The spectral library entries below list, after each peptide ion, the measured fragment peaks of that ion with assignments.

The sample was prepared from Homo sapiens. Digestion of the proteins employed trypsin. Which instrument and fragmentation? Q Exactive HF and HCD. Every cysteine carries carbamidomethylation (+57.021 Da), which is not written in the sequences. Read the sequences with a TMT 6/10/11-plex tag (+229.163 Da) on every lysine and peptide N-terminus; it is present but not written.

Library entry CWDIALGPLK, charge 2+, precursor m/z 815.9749
110.072/0.377
120.081/0.168
136.076/0.117
155.082/0.046 <internal GP>
159.092/0.050 <imm W>
173.150/0.106
175.119/0.076
176.160/0.037
183.149/0.039
185.128/0.037 <internal IA>
186.153/0.104
188.160/0.054
222.157/0.043
229.167/0.036
230.170/0.917 <tag ion>
230.177/0.183
343.253/0.056
362.206/0.210 <a1>
376.276/0.418 <y1>
384.297/0.037
390.201/0.284 <b1>
473.329/0.054
489.316/0.037
489.360/0.036 <y2>
548.286/0.061 <a2>
576.280/0.076 <b2>
586.413/0.203 <y3>
619.322/0.044
631.398/0.055
643.434/0.393 <y4>
691.307/1.000 <b3>
756.519/0.164 <y5>
776.398/0.046 <a4>
804.391/0.281 <b4>
827.556/0.126 <y6>
875.429/0.356 <b5>
940.639/0.053 <y7>
988.512/0.101 <b6>
1045.535/0.071 <b7>
1476.821/0.054
Confidence: 0.99

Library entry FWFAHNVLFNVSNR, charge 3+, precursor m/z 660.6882
110.072/1.000 <imm H>
120.081/0.212 <imm F>
136.076/0.041
158.092/0.039 <y1-NH3>
159.092/0.045 <imm W>
175.119/0.115 <y1>
186.124/0.062 <internal NV-CO>
214.119/0.048 <internal NV>
230.170/0.216 <tag ion>
230.177/0.060
248.181/0.064
248.187/0.056
252.109/0.082 <internal HN>
262.119/0.076 <internal FN>
272.135/0.041 <y2-NH3>
341.699/0.036
349.243/0.046 <a1>
359.167/0.039 <y3-NH3>
375.203/0.044 <internal LFN>
376.276/0.052
377.239/0.180 <b1>
445.747/0.092
459.745/0.086 <b5++>
516.766/0.093 <b6++>
535.323/0.050 <a2>
543.374/0.068
563.318/0.247 <b2>
589.306/0.060 <y5>
628.893/0.044
682.391/0.094 <a3>
706.437/0.044
710.386/0.380 <b3>
736.373/0.122 <y6>
753.429/0.055 <a4>
775.458/0.060
781.423/0.470 <b4>
793.469/0.052
849.458/0.128 <y7>
948.526/0.055 <y8>
1062.569/0.060 <y9>
Confidence: 0.99

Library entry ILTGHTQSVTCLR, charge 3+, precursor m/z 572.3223
110.072/1.000 <imm H>
119.082/0.046
158.092/0.052 <y1-NH3>
167.093/0.049 <internal GH-CO>
175.119/0.178 <y1>
187.144/0.058 <internal LT-CO>
195.088/0.043 <internal GH>
197.129/0.099 <internal LT-H2O>
199.181/0.039
215.139/0.076 <internal LT>
230.170/0.403 <tag ion>
230.177/0.122
248.181/0.186
248.187/0.043
271.176/0.048 <y2-NH3>
310.212/0.112
315.259/0.090 <a1>
343.254/0.186 <b1>
362.240/0.075
376.276/0.173
403.758/0.059
417.756/0.062 <b6-H2O++>
426.269/0.043
456.338/0.115 <b2>
487.308/0.038
504.334/0.114
549.282/0.112 <y4>
557.386/0.155 <b3>
570.382/0.046
596.398/0.066 <b4-H2O>
614.408/0.389 <b4>
615.367/0.064
632.393/0.080
648.349/0.058 <y5>
703.430/0.148
735.382/0.169 <y6>
816.514/0.042
846.413/0.062 <y7-NH3>
863.440/0.099 <y7>
964.488/0.088 <y8>
Confidence: 0.99